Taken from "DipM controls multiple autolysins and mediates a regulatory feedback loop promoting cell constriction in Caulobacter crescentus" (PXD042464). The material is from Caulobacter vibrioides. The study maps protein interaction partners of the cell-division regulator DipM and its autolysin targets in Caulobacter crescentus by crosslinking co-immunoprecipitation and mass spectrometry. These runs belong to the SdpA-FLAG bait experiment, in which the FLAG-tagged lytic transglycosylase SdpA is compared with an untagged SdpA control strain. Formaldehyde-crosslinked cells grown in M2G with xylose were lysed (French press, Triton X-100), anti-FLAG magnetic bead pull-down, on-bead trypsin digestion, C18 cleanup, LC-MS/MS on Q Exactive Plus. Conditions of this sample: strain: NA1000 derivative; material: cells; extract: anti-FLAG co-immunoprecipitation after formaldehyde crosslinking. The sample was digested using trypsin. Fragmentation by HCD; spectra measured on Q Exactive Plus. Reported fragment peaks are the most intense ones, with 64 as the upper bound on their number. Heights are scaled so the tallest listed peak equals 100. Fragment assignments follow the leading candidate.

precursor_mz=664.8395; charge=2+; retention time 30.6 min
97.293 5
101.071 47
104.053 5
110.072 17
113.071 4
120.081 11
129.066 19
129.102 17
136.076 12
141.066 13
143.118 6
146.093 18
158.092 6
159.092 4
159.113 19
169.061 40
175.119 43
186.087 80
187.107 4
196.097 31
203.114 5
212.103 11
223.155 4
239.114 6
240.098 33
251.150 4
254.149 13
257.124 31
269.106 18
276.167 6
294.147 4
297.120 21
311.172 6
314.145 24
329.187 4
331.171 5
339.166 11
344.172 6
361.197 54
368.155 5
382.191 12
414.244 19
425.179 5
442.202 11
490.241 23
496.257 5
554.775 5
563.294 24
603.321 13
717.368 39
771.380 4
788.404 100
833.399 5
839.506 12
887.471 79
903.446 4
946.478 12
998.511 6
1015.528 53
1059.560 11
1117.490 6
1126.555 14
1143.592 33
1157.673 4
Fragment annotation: 175.119 -> y1 +R | 361.197 -> y2 +W | 490.241 -> y3 +E | 603.321 -> y4 +L | 717.368 -> y5 +N | 788.404 -> y6 +A | 887.471 -> y7 +V | 1015.528 -> y8 +Q | 1143.592 -> y9 +Q | 186.087 -> b2 +GQ | 314.145 -> b3 +Q | 442.202 -> b4 +Q | 344.172 -> y2-NH3 | 771.380 -> y6-NH3 | 998.511 -> y8-NH3 | 1126.555 -> y9-NH3 | 563.294 -> y9-H2O++ | 169.061 -> b2-NH3 | 297.120 -> b3-NH3 | 425.179 -> b4-NH3 | 158.092 -> a2 | 257.124 -> int QQ | 101.071 -> Q immonium | 159.092 -> W immonium
Best match: GQQQVANLEWR
Certainty: very high, 99%
Mods: none
Molecular formula: C57H89N19O18
Theoretical neutral mass: 1327.6633 Da
Backbone bonds with an ion: 9 of 10
Stretches of unproven order: G1-Q2